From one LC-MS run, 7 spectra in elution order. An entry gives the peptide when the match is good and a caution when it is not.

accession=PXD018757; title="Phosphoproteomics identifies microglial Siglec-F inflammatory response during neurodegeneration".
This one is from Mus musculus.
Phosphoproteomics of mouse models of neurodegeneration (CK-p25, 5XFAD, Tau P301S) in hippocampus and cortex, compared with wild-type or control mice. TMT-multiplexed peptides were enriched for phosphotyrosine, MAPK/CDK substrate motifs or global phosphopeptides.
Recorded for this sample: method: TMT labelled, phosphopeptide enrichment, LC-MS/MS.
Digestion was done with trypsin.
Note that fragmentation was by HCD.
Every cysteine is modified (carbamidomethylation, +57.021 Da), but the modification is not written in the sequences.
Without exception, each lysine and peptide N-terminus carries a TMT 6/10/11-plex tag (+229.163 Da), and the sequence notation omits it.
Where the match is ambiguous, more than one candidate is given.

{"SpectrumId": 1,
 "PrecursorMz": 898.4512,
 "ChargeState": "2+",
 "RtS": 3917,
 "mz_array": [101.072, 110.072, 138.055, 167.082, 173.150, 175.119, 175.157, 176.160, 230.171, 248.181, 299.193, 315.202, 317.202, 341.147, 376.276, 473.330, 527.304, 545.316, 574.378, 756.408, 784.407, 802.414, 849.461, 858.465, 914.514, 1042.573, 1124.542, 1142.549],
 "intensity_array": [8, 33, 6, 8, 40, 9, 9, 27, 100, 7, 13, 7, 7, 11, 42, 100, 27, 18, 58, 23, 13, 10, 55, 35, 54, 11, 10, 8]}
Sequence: S[Phospho]LDEGAPQDTPK 99%
Chemical formula: C68[13C]8H125N16[15N]2O29P
Error: +4.0 ppm
Intensity explained: 65%
Source protein: RNA exonuclease 1 homolog (Rexo1, Q7TT28)
Organism: Mus musculus
Labelled peaks: 230.171 = intact tag | 473.330 = y2 | 574.378 = y3 | 849.461 = p-H3PO4 2+ | 914.514 = y6 | 376.276 = y1 | 527.304 = b3-H3PO4 | 784.407 = b6-H3PO4 | 341.147 = int. PQD | 1042.573 = y8 | 1124.542 = b9-H3PO4 | 101.072 = Q immonium

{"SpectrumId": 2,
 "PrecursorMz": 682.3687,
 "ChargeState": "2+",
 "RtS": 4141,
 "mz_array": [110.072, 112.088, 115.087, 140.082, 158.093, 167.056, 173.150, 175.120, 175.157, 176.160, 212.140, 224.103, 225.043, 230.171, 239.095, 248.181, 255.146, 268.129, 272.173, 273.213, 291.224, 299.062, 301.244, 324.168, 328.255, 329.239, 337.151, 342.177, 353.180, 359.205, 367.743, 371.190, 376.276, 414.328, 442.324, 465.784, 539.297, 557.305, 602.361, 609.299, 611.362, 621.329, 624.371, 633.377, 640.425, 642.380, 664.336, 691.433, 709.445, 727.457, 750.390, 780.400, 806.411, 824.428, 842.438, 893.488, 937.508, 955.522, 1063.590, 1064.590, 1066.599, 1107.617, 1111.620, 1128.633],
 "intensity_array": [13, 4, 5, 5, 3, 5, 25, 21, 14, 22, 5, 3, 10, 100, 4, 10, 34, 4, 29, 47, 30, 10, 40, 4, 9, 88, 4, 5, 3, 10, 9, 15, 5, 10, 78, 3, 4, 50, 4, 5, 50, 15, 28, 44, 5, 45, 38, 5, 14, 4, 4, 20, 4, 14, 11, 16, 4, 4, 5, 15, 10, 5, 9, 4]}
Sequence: VLPTS[Phospho]PTSPR 98%
Chemical formula: C54[13C]4H100N14[15N]O20P
Error: +8.6 ppm
Intensity explained: 50%
Source protein: SH3 and multiple ankyrin repeat domains protein 1 (Shank1, D3YZU1)
Organism: Mus musculus
Labelled peaks: 230.171 = intact tag | 329.239 = b1 | 442.324 = b2 | 557.305 = y5 | 633.377 = p-H3PO4 2+ | 301.244 = a1 | 255.146 = y2-NH3 | 272.173 = y2 | 175.120 = y1 | 824.428 = y8-H3PO4 | 709.445 = b5-H3PO4 | 414.328 = a2 | 359.205 = y3 | 342.177 = y3-NH3 | 640.425 = b4 | 112.088 = R-NH3 immonium | 937.508 = y9-H3PO4 | 539.297 = y5-H2O | 158.093 = y1-NH3

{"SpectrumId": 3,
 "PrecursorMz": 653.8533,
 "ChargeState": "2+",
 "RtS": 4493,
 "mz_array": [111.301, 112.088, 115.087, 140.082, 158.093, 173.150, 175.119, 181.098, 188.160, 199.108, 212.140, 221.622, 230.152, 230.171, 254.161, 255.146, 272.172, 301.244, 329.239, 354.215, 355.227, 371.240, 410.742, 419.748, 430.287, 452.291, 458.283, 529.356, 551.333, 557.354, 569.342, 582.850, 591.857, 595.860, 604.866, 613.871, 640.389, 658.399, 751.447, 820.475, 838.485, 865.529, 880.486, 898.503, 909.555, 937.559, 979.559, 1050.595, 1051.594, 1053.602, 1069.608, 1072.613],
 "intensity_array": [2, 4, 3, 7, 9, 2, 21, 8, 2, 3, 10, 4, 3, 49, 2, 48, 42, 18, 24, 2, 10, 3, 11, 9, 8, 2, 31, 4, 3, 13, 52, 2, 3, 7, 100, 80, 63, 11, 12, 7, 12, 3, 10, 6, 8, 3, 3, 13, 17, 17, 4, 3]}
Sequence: VEVT[Phospho]PTVPR 98%
Chemical formula: C52[13C]4H97N13[15N]O19P
Error: +1.8 ppm
Intensity explained: 69%
Source protein: Hyccin 2 (Hycc2, Q8C729)
Organism: Mus musculus
Labelled peaks: 604.866 = p-H3PO4 2+ | 640.389 = b4-H3PO4 | 569.342 = y5 | 230.171 = intact tag | 255.146 = y2-NH3 | 272.172 = y2 | 458.283 = b2 | 329.239 = b1 | 175.119 = y1 | 301.244 = a1 | 557.354 = b3 | 838.485 = b6-H3PO4 | 751.447 = y7-H3PO4 | 880.486 = y8-H3PO4 | 158.093 = y1-NH3 | 430.287 = a2 | 181.098 = int. PT-H2O | 112.088 = R-NH3 immonium | 529.356 = a3 | 551.333 = y5-H2O | 371.240 = y3 | 937.559 = b7-H3PO4 | 199.108 = int. PT | 354.215 = y3-NH3 | 254.161 = y2-H2O

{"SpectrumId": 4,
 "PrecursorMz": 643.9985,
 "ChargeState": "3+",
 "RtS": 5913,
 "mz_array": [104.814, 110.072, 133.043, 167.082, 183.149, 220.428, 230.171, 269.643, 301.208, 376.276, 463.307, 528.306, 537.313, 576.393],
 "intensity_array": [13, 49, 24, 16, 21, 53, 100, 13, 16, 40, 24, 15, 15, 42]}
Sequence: APS[Phospho]PVVS[Phospho]PTELSK 80%; APS[Phospho]PVVSPT[Phospho]ELSK 5%
Localization is not certain.
Source protein: SH3 and multiple ankyrin repeat domains protein 2 (Shank2, Q80Z38)
Organism: Mus musculus
Labelled peaks (best match): 230.171 = intact tag | 576.393 = y3 | 376.276 = y1 | 463.307 = y2 | 301.208 = b1

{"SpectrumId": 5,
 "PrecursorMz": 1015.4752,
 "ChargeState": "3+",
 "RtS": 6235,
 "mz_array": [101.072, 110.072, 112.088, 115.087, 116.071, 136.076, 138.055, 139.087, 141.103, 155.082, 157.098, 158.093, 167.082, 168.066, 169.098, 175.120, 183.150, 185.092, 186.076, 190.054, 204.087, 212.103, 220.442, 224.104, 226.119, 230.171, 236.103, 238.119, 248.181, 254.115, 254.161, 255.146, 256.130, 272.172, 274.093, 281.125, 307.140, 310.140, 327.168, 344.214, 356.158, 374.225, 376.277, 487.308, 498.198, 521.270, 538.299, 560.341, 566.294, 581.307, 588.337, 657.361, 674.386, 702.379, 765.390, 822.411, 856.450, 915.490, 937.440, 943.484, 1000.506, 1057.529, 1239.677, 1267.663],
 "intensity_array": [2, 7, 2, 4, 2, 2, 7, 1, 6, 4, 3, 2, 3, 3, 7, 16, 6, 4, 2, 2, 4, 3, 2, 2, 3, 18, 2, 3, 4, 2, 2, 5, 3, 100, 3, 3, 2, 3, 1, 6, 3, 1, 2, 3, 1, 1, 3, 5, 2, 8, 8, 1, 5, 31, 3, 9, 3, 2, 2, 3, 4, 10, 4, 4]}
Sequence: GGPFNPGSGGPLPASS[Phospho]PSSFDGPSPPDPR 50%; GGPFNPGSGGPLPASSPSS[Phospho]FDGPSPPDPR 20%; GGPFNPGSGGPLPASSPS[Phospho]SFDGPSPPDPR 15%; GGPFNPGSGGPLPAS[Phospho]SPSSFDGPSPPDPR 15%
Localization is not certain.
Source protein: SH3 and multiple ankyrin repeat domains protein 1 (Shank1, D3YZU1)
Organism: Mus musculus
Labelled peaks (best match): 272.172 = y2 | 702.379 = b5 | 230.171 = intact tag | 175.120 = y1 | 1057.529 = b10 | 822.411 = y8 | 588.337 = b4 | 581.307 = y5 | 169.098 = int. PA | 344.214 = b2 | 141.103 = int. PA-CO | 560.341 = a4 | 674.386 = a5 | 255.146 = y2-NH3 | 1267.663 = b12 | 185.092 = int. PS | 1000.506 = b9 | 1239.677 = a12 | 155.082 = int. GP | 238.119 = int. PAS-H2O | 310.140 = int. PPD | 943.484 = b8 | 212.103 = int. NP | 356.158 = int. NPGS | 157.098 = int. PS-CO | 167.082 = int. PS-H2O | 256.130 = int. PAS | 856.450 = b7 | 765.390 = y7 | 915.490 = a8 | 158.093 = y1-NH3 | 937.440 = y9 | 254.161 = y2-H2O | 112.088 = R-NH3 immonium

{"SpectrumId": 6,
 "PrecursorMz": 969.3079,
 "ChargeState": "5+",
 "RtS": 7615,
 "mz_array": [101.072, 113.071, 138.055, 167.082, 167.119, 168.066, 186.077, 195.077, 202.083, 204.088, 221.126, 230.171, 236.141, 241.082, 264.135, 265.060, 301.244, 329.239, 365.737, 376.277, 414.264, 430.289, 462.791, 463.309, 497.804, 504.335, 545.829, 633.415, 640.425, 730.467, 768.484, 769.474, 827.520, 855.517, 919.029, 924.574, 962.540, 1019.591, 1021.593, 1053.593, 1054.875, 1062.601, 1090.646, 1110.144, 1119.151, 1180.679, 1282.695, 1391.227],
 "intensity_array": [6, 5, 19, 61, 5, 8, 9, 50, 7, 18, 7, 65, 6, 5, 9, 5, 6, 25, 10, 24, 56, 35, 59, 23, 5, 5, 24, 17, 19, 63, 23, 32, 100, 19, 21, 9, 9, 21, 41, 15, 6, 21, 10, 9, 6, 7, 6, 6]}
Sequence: VTPLQSPIDKPSDSLSIGNGDNSQQISNSDTPS[Phospho]PPPGLSK 85%
Chemical formula: C196[13C]12H341N51[15N]3O75P
Error: +9.3 ppm
Intensity explained: 71%
Source protein: Isoform 2 of CCR4-NOT transcription complex subunit 4 (Cnot4, Q8BT14-2)
Organism: Mus musculus
Labelled peaks: 827.520 = y6 | 230.171 = intact tag | 730.467 = y5 | 462.791 = y7 2+ | 414.264 = y6 2+ | 430.289 = b2 | 769.474 = b10 2+ | 329.239 = b1 | 545.829 = y9-H3PO4 2+ | 376.277 = y1 | 768.484 = b5 | 463.309 = y2 | 919.029 = b13 2+ | 1062.601 = b16 2+ | 640.425 = b4 | 855.517 = b6 | 633.415 = y4 | 1053.593 = b16-H2O 2+ | 365.737 = y5 2+ | 1090.646 = y9-H3PO4 | 1110.144 = b17-H2O 2+ | 924.574 = y7 | 962.540 = b14 2+ | 1180.679 = b9 | 202.083 = int. NS | 301.244 = a1 | 1119.151 = b17 2+ | 101.072 = Q immonium | 265.060 = int. PS[Phospho]

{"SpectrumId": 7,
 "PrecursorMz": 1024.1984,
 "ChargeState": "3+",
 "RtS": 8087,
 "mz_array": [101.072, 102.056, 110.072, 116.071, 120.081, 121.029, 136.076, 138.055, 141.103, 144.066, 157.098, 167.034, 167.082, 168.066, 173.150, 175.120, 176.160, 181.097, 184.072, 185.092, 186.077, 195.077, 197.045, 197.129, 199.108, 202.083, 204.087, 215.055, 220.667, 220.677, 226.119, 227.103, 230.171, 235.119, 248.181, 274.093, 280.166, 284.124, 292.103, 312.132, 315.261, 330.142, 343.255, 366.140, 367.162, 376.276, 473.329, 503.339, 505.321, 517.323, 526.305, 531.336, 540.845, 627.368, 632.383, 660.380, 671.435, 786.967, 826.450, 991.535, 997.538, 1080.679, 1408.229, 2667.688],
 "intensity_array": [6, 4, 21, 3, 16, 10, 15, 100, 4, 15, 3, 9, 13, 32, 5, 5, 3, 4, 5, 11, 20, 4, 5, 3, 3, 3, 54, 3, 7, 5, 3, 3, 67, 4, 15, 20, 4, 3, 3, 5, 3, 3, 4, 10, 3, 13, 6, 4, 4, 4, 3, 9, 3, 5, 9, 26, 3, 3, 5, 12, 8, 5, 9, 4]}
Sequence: LSTEPS[Phospho]PEFSNYSEIAKFEK 70%; LSTEPSPEFS[Phospho]NYSEIAKFEK 10%; LSTEPSPEFSNYS[Phospho]EIAKFEK 5%
Localization is not certain.
Source protein: Reticulon-4 (Rtn4, Q99P72)
Organism: Mus musculus
Labelled peaks (best match): 230.171 = intact tag | 660.380 = b4 | 120.081 = F immonium | 136.076 = Y immonium | 376.276 = y1 | 991.535 = p-H3PO4 3+ | 632.383 = a4 | 531.336 = b3 | 1080.679 = y5 | 826.450 = b6-H3PO4 | 102.056 = E immonium | 503.339 = a3 | 343.255 = b1 | 505.321 = y2 | 315.261 = a1 | 540.845 = y5 2+